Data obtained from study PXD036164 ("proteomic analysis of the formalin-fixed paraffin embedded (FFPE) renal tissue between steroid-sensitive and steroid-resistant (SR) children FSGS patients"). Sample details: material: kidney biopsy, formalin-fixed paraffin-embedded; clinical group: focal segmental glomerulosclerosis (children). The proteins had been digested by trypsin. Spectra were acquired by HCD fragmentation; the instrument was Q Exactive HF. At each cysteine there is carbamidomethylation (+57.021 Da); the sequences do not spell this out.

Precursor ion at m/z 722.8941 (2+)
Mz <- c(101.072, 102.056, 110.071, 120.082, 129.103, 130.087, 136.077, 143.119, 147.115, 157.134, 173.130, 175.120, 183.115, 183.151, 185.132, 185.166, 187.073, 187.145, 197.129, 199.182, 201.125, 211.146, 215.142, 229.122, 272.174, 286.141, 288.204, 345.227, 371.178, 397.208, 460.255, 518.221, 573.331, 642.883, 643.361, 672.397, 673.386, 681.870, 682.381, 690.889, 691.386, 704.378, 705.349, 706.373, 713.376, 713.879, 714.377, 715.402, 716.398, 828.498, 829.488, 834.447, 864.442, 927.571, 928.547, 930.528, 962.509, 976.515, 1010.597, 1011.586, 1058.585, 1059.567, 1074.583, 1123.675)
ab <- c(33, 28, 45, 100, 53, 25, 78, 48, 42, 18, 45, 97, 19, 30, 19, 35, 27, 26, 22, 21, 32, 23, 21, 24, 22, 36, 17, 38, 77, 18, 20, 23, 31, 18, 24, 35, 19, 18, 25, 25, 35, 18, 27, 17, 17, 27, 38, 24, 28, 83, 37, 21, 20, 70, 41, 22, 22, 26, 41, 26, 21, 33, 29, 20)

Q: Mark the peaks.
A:
y1: 175.120
internal-DAV: 286.141
y3: 345.227
b3: 371.178
y4: 460.255
b4: 518.221
y5: 573.331
y11 2+: 642.883
y6: 672.397
precursor-CH4SO 2+: 690.889
precursor-CH4SO 2+ M+1: 691.386
precursor-H2O 2+: 713.879
precursor-NH3 2+: 714.377
y7: 828.498
y8: 927.571

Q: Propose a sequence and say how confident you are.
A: CPLM(ox)VK(fo)VLDAVR
Confidence: strong, 90%

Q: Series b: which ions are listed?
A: b3 and b4.

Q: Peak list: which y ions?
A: y1, y3, y4, y5, y6, y7, y8 and y11.

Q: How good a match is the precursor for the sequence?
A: That is an error of +11.0 ppm, since the calculated m/z is 722.8862.